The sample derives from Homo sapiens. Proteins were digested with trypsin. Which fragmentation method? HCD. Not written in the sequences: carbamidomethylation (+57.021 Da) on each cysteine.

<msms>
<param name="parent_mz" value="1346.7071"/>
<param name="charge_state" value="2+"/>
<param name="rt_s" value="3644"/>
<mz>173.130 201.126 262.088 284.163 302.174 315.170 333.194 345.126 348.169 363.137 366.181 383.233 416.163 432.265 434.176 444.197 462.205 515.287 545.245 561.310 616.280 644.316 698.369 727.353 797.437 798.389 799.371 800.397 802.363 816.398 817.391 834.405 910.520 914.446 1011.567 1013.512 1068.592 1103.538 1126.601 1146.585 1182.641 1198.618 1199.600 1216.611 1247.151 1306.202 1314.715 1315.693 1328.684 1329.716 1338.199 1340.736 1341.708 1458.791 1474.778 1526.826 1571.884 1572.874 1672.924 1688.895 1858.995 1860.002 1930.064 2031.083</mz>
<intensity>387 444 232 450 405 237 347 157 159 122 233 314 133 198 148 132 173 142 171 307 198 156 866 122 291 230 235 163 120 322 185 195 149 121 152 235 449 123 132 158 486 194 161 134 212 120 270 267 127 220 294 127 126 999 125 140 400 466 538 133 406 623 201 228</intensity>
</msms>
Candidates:
1. TVTVNM[Oxidation]TAWTIIYNGTLVHEVWK (very high)
Molecular formula: C124H190N30O35S; Calculated monoisotopic mass: 2691.3731 Da; Mass error: +9.9 ppm; Intensity explained: 78%; Protein's organism: Homo sapiens; Measured neutral mass: 2691.400 Da
Peak annotations: {"a2": 173.13, "b2": 201.13, "internal NM[Oxidation]": 262.09, "b3-H2O": 284.16, "b3": 302.17, "internal TVN": 315.17, "y2": 333.19, "internal NM[Oxidation]T-H2O": 345.13, "internal VHE-H2O": 348.17, "internal NM[Oxidation]T": 363.14, "internal VHE": 366.18, "b4-H2O": 383.23, "y3": 432.27, "internal NM[Oxidation]TA": 434.18, "internal TVNM[Oxidation]": 462.21, "b5": 515.29, "y4": 561.31, "b6-H2O": 644.32, "y5": 698.37, "y6": 797.44, "b8-H2O": 816.40, "b8-NH3": 817.39, "b8": 834.41, "y7": 910.52, "y8": 1011.57, "y9": 1068.59, "b10-H2O": 1103.54, "y19++": 1146.59, "y10": 1182.64, "b11-H2O": 1216.61, "p-CH4SO++": 1314.72, "y11-NH3": 1328.68, "b12-H2O": 1329.72, "p-NH3++": 1338.20, "y12": 1458.79, "y13": 1571.88, "y13 isotope": 1572.87, "y14": 1672.92, "y15": 1859.00, "y15 isotope": 1860.00, "y16": 1930.06, "y17": 2031.08}